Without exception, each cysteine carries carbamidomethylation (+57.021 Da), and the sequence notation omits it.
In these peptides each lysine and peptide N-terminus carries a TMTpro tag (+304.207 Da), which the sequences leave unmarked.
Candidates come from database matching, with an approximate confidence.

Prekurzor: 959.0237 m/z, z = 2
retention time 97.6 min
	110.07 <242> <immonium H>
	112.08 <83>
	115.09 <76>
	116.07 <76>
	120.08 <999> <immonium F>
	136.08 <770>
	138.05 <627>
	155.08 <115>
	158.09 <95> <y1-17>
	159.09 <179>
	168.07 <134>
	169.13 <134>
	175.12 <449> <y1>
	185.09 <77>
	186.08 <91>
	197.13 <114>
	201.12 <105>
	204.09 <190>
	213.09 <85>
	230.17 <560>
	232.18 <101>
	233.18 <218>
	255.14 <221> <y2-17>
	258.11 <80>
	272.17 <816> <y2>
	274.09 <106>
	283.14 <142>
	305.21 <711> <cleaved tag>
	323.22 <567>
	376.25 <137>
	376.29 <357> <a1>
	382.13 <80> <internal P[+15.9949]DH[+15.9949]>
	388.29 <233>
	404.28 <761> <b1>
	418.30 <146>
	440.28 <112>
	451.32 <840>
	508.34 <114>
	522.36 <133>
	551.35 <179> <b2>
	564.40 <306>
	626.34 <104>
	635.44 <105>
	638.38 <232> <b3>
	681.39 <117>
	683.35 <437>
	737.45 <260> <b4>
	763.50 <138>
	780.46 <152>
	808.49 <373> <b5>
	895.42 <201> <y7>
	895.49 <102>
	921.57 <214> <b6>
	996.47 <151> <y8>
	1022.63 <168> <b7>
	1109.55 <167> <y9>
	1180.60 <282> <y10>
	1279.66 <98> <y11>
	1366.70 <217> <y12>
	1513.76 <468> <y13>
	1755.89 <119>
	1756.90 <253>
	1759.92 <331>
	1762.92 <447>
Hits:
  VFSVAITP[+15.9949]DH[+15.9949]LEPR	0.70
Precursor neutral mass: 1916.033 Da

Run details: In terms of species, the sample is from Homo sapiens. For digestion, trypsin was used. Fragmentation was carried out by HCD, with Orbitrap Exploris 480 as the instrument.